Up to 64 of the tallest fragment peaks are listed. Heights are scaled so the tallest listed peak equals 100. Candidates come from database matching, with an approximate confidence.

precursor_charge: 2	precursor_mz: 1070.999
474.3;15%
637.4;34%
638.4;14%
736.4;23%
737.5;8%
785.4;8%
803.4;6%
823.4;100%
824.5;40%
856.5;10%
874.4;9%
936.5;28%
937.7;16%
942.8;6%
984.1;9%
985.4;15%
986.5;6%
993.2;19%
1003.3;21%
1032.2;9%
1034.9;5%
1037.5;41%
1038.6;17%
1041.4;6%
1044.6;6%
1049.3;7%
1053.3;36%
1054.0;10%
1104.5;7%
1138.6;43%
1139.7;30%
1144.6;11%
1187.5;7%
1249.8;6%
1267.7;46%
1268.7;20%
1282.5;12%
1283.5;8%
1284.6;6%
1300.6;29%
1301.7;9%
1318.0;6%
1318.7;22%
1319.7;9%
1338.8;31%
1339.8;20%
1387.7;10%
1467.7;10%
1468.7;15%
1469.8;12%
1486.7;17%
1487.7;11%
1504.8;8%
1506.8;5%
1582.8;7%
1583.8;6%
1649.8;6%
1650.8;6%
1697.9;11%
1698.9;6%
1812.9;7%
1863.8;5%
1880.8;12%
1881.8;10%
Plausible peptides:
* GVTADDDEAETTLSVYNVNK (confidence 99%)
PTMs: none; Calculated mass: 2139.9808 Da; Share of listed intensity explained: 82%; Bonds covered: 15 of 19; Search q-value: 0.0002
Fragment assignments:
474.3 y(4)
637.4 y(5)
638.4 y(5) iso1
736.4 y(6)
737.5 y(6) iso1
785.4 b(8)-H2O
803.4 b(8)
823.4 y(7)
824.5 y(7) iso1
874.4 b(9)
936.5 y(8)
937.7 y(8) iso1
984.1 y(18)-H2O 2+
985.4 b(10)-H2O
986.5 b(10)-H2O iso1
993.2 y(18) 2+
1003.3 b(10)
1037.5 y(9)
1038.6 y(9) iso1
1104.5 b(11)
1138.6 y(10)
1139.7 y(10) iso1
1187.5 b(12)-H2O
1249.8 y(11)-H2O
1267.7 y(11)
1268.7 y(11) iso1
1300.6 b(13)-H2O
1301.7 b(13)-H2O iso1
1318.7 b(13)
1319.7 b(13) iso1
1338.8 y(12)
1339.8 y(12) iso1
1387.7 b(14)-H2O
1467.7 y(13)
1486.7 b(15)-H2O
1487.7 b(15)-H2O iso1
1504.8 b(15)
1582.8 y(14)
1583.8 y(14) iso1
1649.8 b(16)-H2O
1697.9 y(15)
1698.9 y(15) iso1
1812.9 y(16)
1863.8 b(18)-NH3
1880.8 b(18)
1881.8 b(18) iso1

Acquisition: This sample is of Haloferax volcanii origin. Proteins were cut into peptides with trypsin. Acquisition details: instrument LTQ Orbitrap Velos, fragmentation CID. Fragment tolerance: 0.5 m/z.